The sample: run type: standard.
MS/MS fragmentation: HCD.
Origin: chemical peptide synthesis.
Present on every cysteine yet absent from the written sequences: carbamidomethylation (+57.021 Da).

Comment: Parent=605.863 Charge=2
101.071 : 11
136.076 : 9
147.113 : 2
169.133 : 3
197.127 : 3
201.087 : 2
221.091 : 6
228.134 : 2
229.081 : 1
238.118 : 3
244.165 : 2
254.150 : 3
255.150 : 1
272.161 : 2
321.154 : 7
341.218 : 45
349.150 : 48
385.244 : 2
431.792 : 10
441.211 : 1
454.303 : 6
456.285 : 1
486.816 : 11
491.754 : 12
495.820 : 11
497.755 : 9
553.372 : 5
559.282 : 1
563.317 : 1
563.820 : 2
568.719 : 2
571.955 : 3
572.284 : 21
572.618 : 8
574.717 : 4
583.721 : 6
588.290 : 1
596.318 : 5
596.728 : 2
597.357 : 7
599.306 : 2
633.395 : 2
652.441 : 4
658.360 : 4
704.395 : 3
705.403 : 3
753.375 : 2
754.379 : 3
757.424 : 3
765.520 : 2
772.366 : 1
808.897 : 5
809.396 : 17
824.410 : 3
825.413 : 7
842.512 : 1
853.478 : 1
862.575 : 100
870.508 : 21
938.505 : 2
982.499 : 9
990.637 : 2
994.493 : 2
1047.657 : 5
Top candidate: YGQPLVVIPPK, 0.99
Mods: none
Monoisotopic mass: 1209.7121 Da
Neutral mass: 1209.711 Da
Order taken from the database: none
Explained peaks: 101.071 = imm Q | 136.076 = imm Y | 147.113 = y1 | 221.091 = b2 | 244.165 = y2 | 321.154 = a3 | 341.218 = y3 | 349.150 = b3 | 431.792 = y8 2+ | 454.303 = y4 | 495.820 = y9 2+ | 553.372 = y5 | 559.282 = b5 | 652.441 = y6 | 658.360 = b6 | 757.424 = b7 | 765.520 = y7 | 842.512 = a8 | 853.478 = b8-NH3 | 862.575 = y8 | 870.508 = b8 | 990.637 = y9 | 1047.657 = y10